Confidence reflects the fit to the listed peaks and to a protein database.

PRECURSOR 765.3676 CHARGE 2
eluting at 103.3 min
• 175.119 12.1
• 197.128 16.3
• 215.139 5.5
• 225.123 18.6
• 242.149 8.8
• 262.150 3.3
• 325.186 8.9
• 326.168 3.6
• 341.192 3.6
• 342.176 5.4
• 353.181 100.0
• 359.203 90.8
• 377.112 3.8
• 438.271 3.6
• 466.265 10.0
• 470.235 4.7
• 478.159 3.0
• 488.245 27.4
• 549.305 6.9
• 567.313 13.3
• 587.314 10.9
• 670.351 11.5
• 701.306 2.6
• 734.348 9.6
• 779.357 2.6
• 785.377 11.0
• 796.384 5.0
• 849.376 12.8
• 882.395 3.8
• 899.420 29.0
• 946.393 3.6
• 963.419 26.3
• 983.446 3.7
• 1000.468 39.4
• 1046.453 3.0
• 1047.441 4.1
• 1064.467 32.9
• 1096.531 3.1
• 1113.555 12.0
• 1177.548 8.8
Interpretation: (pyro)-QLQLTNDM(ox)VEPSR
Chance of being right: 99%
Modified residues: cyclisation to pyroglutamate on the N-terminus and oxidation on M8
Elemental formula: C63H104N18O24S
Calculated monoisotopic mass: 1528.7192 Da
Error: +1.0 ppm
Share of listed intensity explained: 98%
Cleavages seen: 11 of 12
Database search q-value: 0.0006
Protein: 3-ketoacyl-CoA synthase (CHLRE_17g722150v5, A0A2K3CQF4)
Species: Chlamydomonas reinhardtii
Observed mass: 1528.721 Da
Order not fixed by the main ion series: Q1-L2
Explained peaks: 353.181: b3 | 359.203: y3 | 1000.468: y9-CH4SO | 1064.467: y9 | 899.420: y8-CH4SO | 488.245: y4 | 963.419: y8 | 225.123: b2 | 197.128: a2 | 567.313: b5 | 849.376: y7 | 175.119: y1 | 1113.555: y10-CH4SO | 670.351: y6-CH4SO | 785.377: y7-CH4SO | 587.314: y5 | 466.265: b4 | 734.348: y6 | 325.186: a3 | 242.149: int. LQ | 1177.548: y10 | 549.305: b5-H2O | 215.139: int. LT | 342.176: y3-NH3 | 796.384: b7 | 470.235: y4-H2O | 1047.441: y9-NH3 | 377.112: int. NDM(ox) | 438.271: a4 | 341.192: y3-H2O | 326.168: int. VEP | 946.393: y8-NH3 | 262.150: y2 | 1046.453: y9-H2O | 478.159: int. TNDM(ox) | 779.357: b7-NH3

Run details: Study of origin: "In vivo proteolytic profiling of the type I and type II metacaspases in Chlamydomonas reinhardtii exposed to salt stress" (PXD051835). The sample under study is from Chlamydomonas reinhardtii. Sample conditions: material: cells; extract: N-terminal peptides enriched by strong cation exchange; mix: wild type (light label) and metacaspase mutant (heavy label). The proteins underwent trypsin digestion. The fragmentation method was HCD, and the measurements were made on Q Exactive HF.